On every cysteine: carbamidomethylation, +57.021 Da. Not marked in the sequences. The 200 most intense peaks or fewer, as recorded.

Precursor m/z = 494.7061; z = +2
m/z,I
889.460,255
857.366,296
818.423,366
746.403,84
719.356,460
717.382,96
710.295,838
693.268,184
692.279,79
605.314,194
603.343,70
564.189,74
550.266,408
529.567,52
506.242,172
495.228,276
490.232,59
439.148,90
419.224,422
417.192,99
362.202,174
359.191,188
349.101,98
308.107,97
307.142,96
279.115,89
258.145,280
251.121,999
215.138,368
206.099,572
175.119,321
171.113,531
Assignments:
362.202 → y(3)
419.224 → y(4)
550.266 → y(5)
710.295 → y(6)
857.366 → y(7)
279.115 → b(2)
439.148 → b(3)
258.145 → y(2)-17
692.279 → y(6)-18
693.268 → y(6)-17
251.121 → a(2)
308.107 → FC internal
349.101 → CMG internal
First choice: MFCMGSQK (confidence 99%)
Mods: only the fixed ones
Calculated mass: 987.3976 Da
Mass error: +0.0 ppm
Share of listed intensity explained: 48%
Measured neutral mass: 987.398 Da
Order not fixed by the main ion series: S6-K8
Further peaks fit a co-eluting peptide: VAVNVEETK/2 at m/z 494.77, with b(2) 171.113, y(4) 506.242, y(5) 605.314, y(6) 719.356, y(7) 818.423, y(8) 889.460

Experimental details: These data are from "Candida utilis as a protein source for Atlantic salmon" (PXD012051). organism=Salmo salar. The protein sample was treated with trypsin for digestion. Instrument for these spectra: Q Exactive.